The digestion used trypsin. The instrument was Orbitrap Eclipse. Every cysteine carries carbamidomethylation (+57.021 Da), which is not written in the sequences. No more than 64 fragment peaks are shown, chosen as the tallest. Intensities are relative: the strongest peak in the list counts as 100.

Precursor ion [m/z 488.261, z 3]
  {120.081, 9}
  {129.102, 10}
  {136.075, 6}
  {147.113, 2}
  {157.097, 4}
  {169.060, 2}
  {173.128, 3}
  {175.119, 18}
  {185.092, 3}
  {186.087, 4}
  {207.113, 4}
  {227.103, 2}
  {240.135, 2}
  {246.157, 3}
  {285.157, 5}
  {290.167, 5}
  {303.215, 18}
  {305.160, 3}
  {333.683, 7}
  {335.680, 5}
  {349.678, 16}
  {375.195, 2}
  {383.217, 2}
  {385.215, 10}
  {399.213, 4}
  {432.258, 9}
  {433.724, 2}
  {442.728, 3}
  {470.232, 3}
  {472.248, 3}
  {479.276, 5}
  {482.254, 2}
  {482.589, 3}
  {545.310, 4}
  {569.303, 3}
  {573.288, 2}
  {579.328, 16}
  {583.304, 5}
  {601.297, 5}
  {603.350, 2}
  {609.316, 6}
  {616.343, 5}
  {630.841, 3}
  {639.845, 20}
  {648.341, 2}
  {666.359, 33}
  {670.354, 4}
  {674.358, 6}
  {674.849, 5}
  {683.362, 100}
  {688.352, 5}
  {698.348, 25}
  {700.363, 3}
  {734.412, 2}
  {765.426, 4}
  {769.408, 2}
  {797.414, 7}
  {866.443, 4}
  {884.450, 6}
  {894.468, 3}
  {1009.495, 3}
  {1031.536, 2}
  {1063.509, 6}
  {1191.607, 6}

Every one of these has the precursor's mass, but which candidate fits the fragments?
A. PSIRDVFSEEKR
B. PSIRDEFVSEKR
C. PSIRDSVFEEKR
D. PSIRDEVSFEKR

Answer: D

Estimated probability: 99%
Marked peaks:
y1: 175.119
y2: 303.215
y3: 432.258
y4: 579.328
y4²⁺: 290.167
y5: 666.359
y5²⁺: 333.683
y6: 765.426
y6²⁺: 383.217
y7: 894.468
y8: 1009.495
y9²⁺: 583.304
y10²⁺: 639.845
y11²⁺: 683.362
b2: 185.092
b5: 569.303
b5²⁺: 285.157
b6: 698.348
b6²⁺: 349.678
b7: 797.414
b7²⁺: 399.213
b8: 884.450
b8²⁺: 442.728
y5-H2O: 648.341
y10-H2O²⁺: 630.841
y11-H2O²⁺: 674.358
y11-NH3²⁺: 674.849
b8-H2O: 866.443
b8-H2O²⁺: 433.724
a2: 157.097
a6: 670.354
precursor-H2O³⁺: 482.254
precursor-NH3³⁺: 482.589
immonium F: 120.081